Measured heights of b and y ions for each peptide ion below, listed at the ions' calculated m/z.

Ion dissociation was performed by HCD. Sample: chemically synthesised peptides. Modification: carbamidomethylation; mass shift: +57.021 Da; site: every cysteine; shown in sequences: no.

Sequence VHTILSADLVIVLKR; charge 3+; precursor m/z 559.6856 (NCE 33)
(175.119,26) y1
(237.135,43) b2
(258.187,6) y4++
(303.214,7) y2
(314.729,17) y5++
(338.182,12) b3
(364.263,8) y6++
(416.298,24) y3
(419.227,10) b8++
(451.266,7) b4
(515.366,59) y4
(557.353,7) y10++
(564.350,10) b5
(613.895,12) y11++
(628.450,100) y5
(631.379,3) b12++
(651.382,6) b6
(720.961,13) y13++
(722.420,4) b7
(727.519,38) y6
(837.446,45) b8
(840.603,10) y7
(950.531,25) b9
(955.630,11) y8
(1026.667,9) y9
(1049.599,8) b10
(1113.699,17) y10
(1226.783,10) y11

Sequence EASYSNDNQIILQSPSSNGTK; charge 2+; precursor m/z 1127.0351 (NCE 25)
(305.182,4) y3
(506.257,4) y5
(690.342,62) y7
(777.374,98) y8
(905.432,35) y9
(1009.386,11) b9
(1018.516,100) y10
(1026.995,9) y19++
(1122.470,22) b10
(1131.600,63) y11
(1235.554,21) b11
(1244.684,22) y12
(1348.638,10) b12
(1372.743,5) y13
(1476.697,11) b13
(1563.729,4) b14
(1715.856,4) y16
(1802.888,6) y17

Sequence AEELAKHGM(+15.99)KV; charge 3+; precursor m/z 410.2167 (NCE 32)
(118.086,7) y1
(201.087,100) b2
(246.181,33) y2
(294.152,11) y5++
(330.130,16) b3
(358.200,11) y6++
(393.217,9) y3
(393.718,33) y7++
(443.214,4) b4
(450.260,53) y8++
(514.781,40) y9++
(556.282,4) b10++
(579.303,22) y10++
(587.297,53) y5
(715.392,18) y6
(786.429,33) y7
(899.513,7) y8

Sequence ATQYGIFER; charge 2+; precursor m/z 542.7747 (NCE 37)
(173.092,12) b2
(175.119,36) y1
(301.151,4) b3
(304.162,10) y2
(451.230,46) y3
(564.314,14) y4
(621.336,100) y5
(784.399,100) y6
(912.457,28) y7

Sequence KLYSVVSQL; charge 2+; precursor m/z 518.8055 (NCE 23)
(132.102,32) y1
(242.186,4) b2
(260.160,16) y2
(345.713,19) b6++
(347.193,33) y3
(389.229,12) b7++
(405.250,12) b3
(446.261,13) y4
(453.258,6) b8++
(492.282,4) b4
(545.329,2) y5
(591.350,54) b5
(632.361,3) y6
(690.419,100) b6
(777.451,27) b7
(795.425,2) y7
(905.509,44) b8